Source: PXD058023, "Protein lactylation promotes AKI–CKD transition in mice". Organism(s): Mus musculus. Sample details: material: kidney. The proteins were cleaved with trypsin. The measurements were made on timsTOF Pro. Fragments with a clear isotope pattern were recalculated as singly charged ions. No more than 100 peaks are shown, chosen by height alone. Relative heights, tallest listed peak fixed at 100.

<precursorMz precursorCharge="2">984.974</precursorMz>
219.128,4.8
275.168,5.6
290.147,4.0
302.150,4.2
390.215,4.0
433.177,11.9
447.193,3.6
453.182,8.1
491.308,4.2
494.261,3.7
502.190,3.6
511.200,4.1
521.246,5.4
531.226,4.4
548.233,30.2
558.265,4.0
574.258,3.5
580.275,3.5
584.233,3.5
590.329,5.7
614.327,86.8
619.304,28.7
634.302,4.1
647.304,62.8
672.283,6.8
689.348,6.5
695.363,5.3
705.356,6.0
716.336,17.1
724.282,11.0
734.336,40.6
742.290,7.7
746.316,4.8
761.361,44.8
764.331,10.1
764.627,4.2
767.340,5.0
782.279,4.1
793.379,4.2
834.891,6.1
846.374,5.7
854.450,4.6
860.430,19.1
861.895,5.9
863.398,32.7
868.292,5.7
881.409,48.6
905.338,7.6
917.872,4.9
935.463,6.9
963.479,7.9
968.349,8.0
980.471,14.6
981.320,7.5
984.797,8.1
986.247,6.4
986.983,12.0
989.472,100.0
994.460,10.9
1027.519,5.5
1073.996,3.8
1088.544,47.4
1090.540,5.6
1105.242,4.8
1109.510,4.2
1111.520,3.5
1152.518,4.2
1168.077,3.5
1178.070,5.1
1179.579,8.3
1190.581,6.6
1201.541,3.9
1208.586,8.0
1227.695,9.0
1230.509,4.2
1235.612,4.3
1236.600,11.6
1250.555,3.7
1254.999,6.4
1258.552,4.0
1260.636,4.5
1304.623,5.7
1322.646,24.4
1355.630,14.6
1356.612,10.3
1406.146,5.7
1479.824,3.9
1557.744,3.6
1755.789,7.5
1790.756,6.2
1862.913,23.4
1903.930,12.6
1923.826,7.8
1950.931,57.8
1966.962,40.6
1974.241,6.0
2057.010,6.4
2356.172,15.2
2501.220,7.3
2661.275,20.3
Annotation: y2 at 275.168, b4 at 548.233, y5 at 614.327, b5 at 647.304, b6 at 734.336, y6 at 761.361, y7 at 860.430, b7-H2O at 863.398, b7 at 881.409, b8 at 980.471, y8 at 989.472, y9 at 1088.544, b9 at 1109.510, b10-H2O at 1190.581, b10 at 1208.586, y10 at 1235.612, y11-H2O at 1304.623, y11 at 1322.646, b11 at 1355.630
Assignment: TIDW(diox)VSFVEVM(ox)PQNQK
P(correct): 85%
PTMs: dioxidation on W4 and oxidation on M11; Monoisotopic mass: 1967.9299 Da; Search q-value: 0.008; Protein's organism: Mus musculus; Precursor neutral mass: 1967.933 Da; Order taken from the database: T1-W4, P12-N14, Q15-K16